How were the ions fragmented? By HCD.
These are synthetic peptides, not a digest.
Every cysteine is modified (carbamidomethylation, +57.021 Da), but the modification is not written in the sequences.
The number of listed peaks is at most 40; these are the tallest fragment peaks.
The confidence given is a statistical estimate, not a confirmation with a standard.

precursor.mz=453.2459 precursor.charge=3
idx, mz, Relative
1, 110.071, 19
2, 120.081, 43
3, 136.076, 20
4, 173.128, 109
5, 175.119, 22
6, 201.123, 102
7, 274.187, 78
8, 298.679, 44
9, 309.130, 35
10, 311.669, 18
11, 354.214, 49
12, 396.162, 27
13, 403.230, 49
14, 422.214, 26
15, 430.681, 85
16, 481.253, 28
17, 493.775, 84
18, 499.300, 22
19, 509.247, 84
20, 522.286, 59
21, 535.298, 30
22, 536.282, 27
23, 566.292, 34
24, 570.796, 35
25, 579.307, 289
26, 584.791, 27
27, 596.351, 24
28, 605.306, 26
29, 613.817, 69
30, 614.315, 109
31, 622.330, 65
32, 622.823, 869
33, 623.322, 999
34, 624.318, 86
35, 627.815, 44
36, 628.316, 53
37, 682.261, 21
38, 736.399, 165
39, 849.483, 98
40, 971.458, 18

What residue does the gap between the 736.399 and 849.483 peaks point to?
The separation is 113.084, consistent with leucine or isoleucine (L/I) at residue mass 113.084.

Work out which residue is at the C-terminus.
R = arginine.

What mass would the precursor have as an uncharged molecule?
It comes to 1356.716 Da, via (m/z − 1.00728) × 3.

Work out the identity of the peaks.
- 175.119: y1 +R
- 274.187: y2 +V
- 403.230: y3 +E
- 566.292: y4 +Y
- 736.399: y6 +LG
- 849.483: y7 +L
- 493.775: y8++ +H
- 522.286: y9++ +G
- 579.307: y10++ +N
- 622.823: y11++ +S
- 201.123: b2 +LS
- 509.247: b5 +NGH
- 622.330: b6 +L
- 311.669: b6++
- 570.796: y10-NH3++
- 613.817: y11-H2O++
- 614.315: y11-NH3++
- 605.306: b6-NH3
- 173.128: a2
- 481.253: a5
- 309.130: internal NGH
- 396.162: internal SNGH
- 422.214: internal NGHL
- 110.071: Imm-H
- 136.076: Imm-Y
- 623.322: y11++ isotope

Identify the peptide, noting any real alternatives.
1) LSNGHLLGYEVR, probability 99%

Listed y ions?
y1, y2, y3, y4, y6, y7, y8, y9, y10 and y11.

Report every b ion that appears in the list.
b2, b5 and b6.

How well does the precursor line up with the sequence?
The theoretical m/z is 453.2456, which gives an error of +0.6 ppm.

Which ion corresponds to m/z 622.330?
What appears at m/z 622.330 is b6, namely the first 6 residues (LSNGHL), charge 1+.